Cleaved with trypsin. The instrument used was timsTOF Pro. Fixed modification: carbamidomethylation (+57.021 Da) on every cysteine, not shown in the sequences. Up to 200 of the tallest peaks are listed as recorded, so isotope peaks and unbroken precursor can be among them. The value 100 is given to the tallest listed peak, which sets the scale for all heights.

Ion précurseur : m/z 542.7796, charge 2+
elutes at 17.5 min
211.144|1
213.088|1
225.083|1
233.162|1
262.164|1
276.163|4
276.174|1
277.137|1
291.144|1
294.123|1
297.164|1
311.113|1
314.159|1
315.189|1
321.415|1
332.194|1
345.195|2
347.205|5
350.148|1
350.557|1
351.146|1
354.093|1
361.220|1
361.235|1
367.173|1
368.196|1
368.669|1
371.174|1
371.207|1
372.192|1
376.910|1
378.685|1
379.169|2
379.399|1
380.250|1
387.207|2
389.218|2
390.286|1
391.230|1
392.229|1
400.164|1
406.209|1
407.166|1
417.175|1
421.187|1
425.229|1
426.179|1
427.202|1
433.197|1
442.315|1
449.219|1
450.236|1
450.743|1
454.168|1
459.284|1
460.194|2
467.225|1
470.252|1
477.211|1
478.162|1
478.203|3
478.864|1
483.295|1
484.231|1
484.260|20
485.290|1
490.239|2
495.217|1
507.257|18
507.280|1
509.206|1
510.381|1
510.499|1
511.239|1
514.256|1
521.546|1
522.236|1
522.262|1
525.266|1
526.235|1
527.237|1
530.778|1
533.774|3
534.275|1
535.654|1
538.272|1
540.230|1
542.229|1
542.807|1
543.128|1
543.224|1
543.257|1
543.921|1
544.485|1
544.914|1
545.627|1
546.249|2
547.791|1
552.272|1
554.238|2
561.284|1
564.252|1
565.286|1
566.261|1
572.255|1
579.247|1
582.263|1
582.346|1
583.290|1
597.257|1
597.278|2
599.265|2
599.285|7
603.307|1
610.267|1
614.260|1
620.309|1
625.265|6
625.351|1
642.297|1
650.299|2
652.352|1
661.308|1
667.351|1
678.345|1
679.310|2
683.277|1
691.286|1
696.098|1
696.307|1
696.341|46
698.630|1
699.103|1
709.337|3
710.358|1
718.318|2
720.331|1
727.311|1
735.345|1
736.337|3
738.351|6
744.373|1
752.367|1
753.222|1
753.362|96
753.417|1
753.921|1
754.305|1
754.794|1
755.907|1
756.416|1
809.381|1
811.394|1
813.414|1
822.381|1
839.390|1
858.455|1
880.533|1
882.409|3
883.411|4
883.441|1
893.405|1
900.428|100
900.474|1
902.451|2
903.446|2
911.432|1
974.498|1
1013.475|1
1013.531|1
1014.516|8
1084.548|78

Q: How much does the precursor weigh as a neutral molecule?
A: That works out to 1083.545 Da: (m/z − 1.00728) × 2.

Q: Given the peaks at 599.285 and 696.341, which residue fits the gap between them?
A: Gap: 97.056 | Match: proline (P) | Residue mass: 97.053

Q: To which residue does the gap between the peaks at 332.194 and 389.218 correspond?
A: The separation is 57.024, consistent with glycine (G) at residue mass 57.021.

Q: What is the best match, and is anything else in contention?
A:
* ALFGPDHATR (prob. 99%)

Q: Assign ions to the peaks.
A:
y_2: 276.16
y_3: 347.21
y_4: 484.26
y_5: 599.29
y_6: 696.34
y_7: 753.36
y_8: 900.43
y_9++: 507.26
b_3: 332.19
b_4: 389.22
b_7: 738.35
b_8: 809.38
y_4-NH3: 467.23
y_5-NH3: 582.26
y_5-H2O++: 291.14
y_6-NH3: 679.31
y_7-H2O: 735.35
y_7-NH3: 736.34
y_7-NH3++: 368.67
y_8-H2O: 882.41
y_8-NH3: 883.41
b_4-H2O: 371.21
b_6-H2O: 583.29
b_7-H2O: 720.33
a_4: 361.22
a_7: 710.36
p-H2O++: 533.77
p: 1084.55
int. GPDH: 407.17
int. FGPD: 417.18
p-H2O++ iso1: 534.28

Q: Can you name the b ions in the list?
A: b3, b4, b7 and b8.

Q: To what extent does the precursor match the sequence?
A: Theoretical m/z 542.7803; mass error -1.4 ppm.